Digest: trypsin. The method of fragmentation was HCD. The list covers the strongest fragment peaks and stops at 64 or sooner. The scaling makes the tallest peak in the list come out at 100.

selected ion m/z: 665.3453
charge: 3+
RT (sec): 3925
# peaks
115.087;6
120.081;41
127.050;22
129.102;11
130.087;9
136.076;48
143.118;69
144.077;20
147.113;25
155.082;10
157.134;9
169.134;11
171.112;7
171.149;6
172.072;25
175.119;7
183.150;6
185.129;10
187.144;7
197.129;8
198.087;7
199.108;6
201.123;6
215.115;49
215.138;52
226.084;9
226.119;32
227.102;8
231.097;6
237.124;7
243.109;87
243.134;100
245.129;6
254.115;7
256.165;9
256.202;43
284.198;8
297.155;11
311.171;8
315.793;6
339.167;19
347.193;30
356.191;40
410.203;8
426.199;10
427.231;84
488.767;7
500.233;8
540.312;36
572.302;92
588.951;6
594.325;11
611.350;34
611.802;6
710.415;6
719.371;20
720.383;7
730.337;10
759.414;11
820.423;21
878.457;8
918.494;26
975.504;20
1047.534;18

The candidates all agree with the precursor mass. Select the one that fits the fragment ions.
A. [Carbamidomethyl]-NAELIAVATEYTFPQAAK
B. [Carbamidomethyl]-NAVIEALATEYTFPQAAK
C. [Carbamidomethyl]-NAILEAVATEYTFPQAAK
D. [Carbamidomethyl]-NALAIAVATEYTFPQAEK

Option: D; peptide: [Carbamidomethyl]-NALAIAVATEYTFPQAEK.

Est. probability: 85%
Peak assignments:
mz,ion
120.08,Imm-F
129.10,y1-H2O+
130.09,y1-NH3+
136.08,Imm-Y
143.12,int. AV-CO
144.08,a1+
147.11,y1+
157.13,int. AL-CO
171.11,int. AV
172.07,b1+
185.13,int. AL
215.12,a2+
226.08,b2-NH3+
226.12,int. PQ
231.10,int. TE
243.11,b2+
245.13,int. FP
256.17,int. ALA
284.20,int. IAV
297.16,int. PQA
339.17,b3-NH3+
347.19,y3+
356.19,b3+
410.20,b4-NH3+
426.20,int. PQAE
427.23,b4+
540.31,b5+
572.30,y5+
594.33,b6-NH3+
611.35,b6+
710.42,b7+
719.37,y6+
820.42,y7+